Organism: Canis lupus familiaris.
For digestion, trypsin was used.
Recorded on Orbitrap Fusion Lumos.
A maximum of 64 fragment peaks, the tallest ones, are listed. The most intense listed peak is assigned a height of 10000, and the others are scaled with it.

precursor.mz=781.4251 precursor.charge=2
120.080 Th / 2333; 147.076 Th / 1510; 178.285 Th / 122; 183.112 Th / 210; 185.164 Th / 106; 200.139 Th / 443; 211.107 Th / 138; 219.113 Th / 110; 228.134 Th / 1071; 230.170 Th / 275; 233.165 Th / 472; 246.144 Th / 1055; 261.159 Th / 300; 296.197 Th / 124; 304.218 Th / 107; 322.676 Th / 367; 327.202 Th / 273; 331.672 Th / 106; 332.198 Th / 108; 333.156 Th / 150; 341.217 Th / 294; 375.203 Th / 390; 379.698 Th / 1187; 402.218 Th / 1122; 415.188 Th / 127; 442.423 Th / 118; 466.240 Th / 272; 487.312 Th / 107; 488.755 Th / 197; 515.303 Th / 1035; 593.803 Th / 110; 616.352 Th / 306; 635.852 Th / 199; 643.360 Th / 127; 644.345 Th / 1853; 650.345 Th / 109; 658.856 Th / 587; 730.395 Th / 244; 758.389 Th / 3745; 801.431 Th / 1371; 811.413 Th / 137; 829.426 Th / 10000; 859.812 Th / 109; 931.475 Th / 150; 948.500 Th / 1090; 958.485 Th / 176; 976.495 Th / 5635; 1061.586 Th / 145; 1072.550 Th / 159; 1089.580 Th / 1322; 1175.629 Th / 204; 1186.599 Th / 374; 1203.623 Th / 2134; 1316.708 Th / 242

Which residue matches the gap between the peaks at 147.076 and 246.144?
With a residue mass of 99.068, valine (V) matches the gap of 99.068.

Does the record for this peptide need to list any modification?
Yes. On the peptide: a TMT 6/10/11-plex tag on the N-terminus.

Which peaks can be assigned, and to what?
imm F: 120.080
y1: 147.076
internal-AF: 219.113
y2-H2O: 228.134
tag ion: 230.170
internal-FL-CO: 233.165
y2: 246.144
internal-FL: 261.159
internal-NLV: 327.202
internal-AFL: 332.198
internal-NAF: 333.156
y3-H2O: 341.217
internal-FLN: 375.203
b2: 402.218
a3: 487.312
b3: 515.303
a4: 616.352
b4: 644.345
a5: 730.395
b5: 758.389
a6: 801.431
b6-H2O: 811.413
b6: 829.426
a7: 948.500
b7-H2O: 958.485
b7: 976.495
a8: 1061.586
b8-NH3: 1072.550
b8: 1089.580
a9: 1175.629
b9-NH3: 1186.599
b9: 1203.623
b10: 1316.708

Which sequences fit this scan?
(tmt)-GDLENAFLNLVQ (firm, 99%)

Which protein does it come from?
Annexin A2 (ANXA2, Q6TEQ7), residues 250 to 261; number of other genes with the same peptide: 5.